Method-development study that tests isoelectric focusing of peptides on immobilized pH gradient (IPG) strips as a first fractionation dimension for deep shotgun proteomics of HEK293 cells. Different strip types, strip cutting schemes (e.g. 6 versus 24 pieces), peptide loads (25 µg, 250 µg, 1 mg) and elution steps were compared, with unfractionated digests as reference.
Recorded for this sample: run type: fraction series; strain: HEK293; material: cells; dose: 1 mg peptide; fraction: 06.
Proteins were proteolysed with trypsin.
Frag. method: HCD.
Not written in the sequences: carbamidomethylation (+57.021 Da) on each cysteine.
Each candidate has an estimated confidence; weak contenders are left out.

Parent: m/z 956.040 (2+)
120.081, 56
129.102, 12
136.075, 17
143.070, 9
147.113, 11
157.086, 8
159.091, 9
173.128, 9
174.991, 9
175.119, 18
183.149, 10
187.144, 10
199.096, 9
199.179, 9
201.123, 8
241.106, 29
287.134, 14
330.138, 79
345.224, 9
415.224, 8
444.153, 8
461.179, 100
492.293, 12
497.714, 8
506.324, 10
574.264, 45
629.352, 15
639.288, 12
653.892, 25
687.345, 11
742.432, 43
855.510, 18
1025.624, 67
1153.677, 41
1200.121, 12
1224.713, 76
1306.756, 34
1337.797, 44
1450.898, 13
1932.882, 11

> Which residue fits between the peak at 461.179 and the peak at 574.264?
The observed gap, 113.085, agrees with the residue mass of leucine or isoleucine (L/I), 113.084.

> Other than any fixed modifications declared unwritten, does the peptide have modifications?
Yes (carbamylation on the N-terminus).

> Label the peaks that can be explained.
461.179 = b4, 330.138 = b3, 1224.713 = y11, 1025.624 = y9, 120.081 = imm(F), 574.264 = b5, 1337.797 = y12, 742.432 = y6, 1153.677 = y10, 175.119 = y1, 855.510 = y7, 629.352 = y5, 1450.898 = y13, 492.293 = y4, 687.345 = b6, 345.224 = y3, 444.153 = b4-NH3

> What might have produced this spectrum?
[Carbamyl]-TGQMLLAQGLILHFLGR
Match probability: 0.90

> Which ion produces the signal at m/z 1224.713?
It is y11 at m/z 1224.713: the last 11 residues (AQGLILHFLGR), charge 1+.

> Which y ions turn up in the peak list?
y1, y3, y4, y5, y6, y7, y9, y10, y11, y12 and y13.